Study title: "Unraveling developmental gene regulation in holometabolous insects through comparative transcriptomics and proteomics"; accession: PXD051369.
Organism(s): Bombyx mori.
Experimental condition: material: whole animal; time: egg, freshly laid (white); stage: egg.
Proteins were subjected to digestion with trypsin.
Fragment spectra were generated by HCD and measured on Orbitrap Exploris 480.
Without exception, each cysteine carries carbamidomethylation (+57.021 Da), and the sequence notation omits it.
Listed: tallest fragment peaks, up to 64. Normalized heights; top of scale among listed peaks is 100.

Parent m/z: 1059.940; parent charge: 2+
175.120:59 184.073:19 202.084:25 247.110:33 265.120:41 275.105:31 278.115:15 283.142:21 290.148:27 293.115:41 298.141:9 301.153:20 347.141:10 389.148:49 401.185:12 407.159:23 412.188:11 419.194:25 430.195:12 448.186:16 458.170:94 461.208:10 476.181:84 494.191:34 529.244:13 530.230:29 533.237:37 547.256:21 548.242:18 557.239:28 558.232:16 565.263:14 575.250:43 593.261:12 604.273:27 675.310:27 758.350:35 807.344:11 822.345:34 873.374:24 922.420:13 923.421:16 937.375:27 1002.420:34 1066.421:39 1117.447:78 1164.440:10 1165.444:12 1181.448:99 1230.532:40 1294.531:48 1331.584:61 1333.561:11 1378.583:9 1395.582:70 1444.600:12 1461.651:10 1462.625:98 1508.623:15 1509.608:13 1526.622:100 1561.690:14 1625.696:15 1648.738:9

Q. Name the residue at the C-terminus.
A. Arginine, written R.

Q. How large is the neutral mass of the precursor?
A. The calculation (m/z − 1.00728) × 2 returns 2117.865 Da.

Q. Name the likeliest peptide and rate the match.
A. EYNSVMTLDEDM[Oxidation]AANEDR
Probability: 99%
Competing matches: nothing close

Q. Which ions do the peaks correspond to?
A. 175.120 y1+ +R; 290.148 y2+ +D; 419.194 y3+ +E; 533.237 y4+ +N; 604.273 y5+ +A; 675.310 y6+ +A; 822.345 y7+ +M[Oxidation]; 937.375 y8+ +D; 1066.421 y9+ +E; 1181.448 y10+ +D; 1294.531 y11+ +L; 1395.582 y12+ +T; 1526.622 y13+ +M; 1625.696 y14+ +V; 293.115 b2+ +EY; 407.159 b3+ +N; 494.191 b4+ +S; 593.261 b5+ +V; 401.185 y3-H2O+; 758.350 y7-CH4SO+; 873.374 y8-CH4SO+; 1002.420 y9-CH4SO+; 1117.447 y10-CH4SO+; 1230.532 y11-CH4SO+; 1331.584 y12-CH4SO+; 1462.625 y13-CH4SO+; 1508.623 y13-H2O+; 1509.608 y13-NH3+; 1561.690 y14-CH4SO+; 275.105 b2-H2O+; 389.148 b3-H2O+; 476.181 b4-H2O+; 575.250 b5-H2O+; 807.344 b7-H2O+; 265.120 a2+; 565.263 a5+; 184.073 internal-NS-H2O; 202.084 internal-NS; 278.115 internal-YN; 283.142 internal-NSV-H2O; 301.153 internal-NSV; 461.208 internal-MTLD

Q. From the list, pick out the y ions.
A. y1, y2, y3, y4, y5, y6, y7, y8, y9, y10, y11, y12, y13 and y14.

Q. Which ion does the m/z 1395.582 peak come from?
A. That's y12+ at m/z 1395.582, in other words the last 12 residues (TLDEDMAANEDR), charge 1+.

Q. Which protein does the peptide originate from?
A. Low molecular mass lipoprotein PBMHP-6 (P09334), residues 216 to 233 (shared; other genes: 2).